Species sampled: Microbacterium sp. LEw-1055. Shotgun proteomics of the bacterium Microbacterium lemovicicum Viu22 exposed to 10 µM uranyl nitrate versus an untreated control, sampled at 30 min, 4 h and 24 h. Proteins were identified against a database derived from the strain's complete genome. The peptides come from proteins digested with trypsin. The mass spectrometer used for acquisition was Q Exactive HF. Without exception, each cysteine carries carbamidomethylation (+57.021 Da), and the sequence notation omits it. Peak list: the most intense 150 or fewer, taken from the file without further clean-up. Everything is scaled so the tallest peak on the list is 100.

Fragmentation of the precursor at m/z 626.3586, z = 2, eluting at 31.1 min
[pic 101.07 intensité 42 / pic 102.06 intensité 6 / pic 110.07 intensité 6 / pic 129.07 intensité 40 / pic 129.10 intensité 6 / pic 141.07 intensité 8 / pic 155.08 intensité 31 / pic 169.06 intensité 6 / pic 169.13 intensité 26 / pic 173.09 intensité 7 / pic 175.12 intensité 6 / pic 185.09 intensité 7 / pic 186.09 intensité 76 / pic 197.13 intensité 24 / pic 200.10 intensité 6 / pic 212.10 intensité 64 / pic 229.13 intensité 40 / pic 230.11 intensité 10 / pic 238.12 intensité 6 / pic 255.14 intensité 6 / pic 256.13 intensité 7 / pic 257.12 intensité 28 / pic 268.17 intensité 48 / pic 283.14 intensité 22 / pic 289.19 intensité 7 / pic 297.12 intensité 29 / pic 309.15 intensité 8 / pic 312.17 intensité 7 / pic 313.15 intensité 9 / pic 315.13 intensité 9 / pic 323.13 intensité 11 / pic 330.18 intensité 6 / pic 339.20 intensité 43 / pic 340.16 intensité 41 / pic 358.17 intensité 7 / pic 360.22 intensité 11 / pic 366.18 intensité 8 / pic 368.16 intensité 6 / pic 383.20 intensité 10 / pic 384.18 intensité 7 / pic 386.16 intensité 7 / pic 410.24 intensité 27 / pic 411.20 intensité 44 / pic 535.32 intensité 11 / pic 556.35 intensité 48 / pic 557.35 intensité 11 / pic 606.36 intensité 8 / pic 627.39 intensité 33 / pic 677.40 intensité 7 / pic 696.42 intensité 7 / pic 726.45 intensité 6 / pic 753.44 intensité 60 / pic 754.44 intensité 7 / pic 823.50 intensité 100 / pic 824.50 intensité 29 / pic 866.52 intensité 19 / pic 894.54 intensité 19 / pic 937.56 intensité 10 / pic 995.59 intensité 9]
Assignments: 101.07 is a2, 129.07 is b2, 129.10 is y1-H2O, 155.08 is internal-AT-H2O, 169.13 is internal-PV-CO, 173.09 is internal-AT, 186.09 is b3, 197.13 is internal-PV, 200.10 is internal-AGA, 212.10 is internal-GAT-H2O, 229.13 is a4, 230.11 is internal-GAT, 257.12 is b4, 268.17 is internal-APV, 289.19 is y3, 330.18 is a5, 339.20 is internal-APVA, 340.16 is b5-H2O, 358.17 is b5, 360.22 is y4, 410.24 is internal-PVAAA, 411.20 is b6-H2O, 535.32 is internal-PVAPVA, 556.35 is y6, 557.35 is y6 M+1, 726.45 is y8, 823.50 is y9, 824.50 is y9 M+1, 894.54 is y10, 995.59 is y11
Candidates, best first:
- GAGATAPVAPVAAAK [99%]
Mods: none
Molecular formula: C55H94N16O17
Monoisotopic mass: 1250.6983 Da
Bonds covered: 9 of 14
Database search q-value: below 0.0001
Precursor neutral mass: 1250.703 Da
Order not shown by the fragments: G1-A2, V8-A9, P10-V11, A13-K15
Likely also present: EGQAIGAHVTLR (2+, m/z 626.35): 175.12 is y1, 315.13 is b3, 386.16 is b4, 696.42 is y6, 753.44 is y7, 866.52 is y8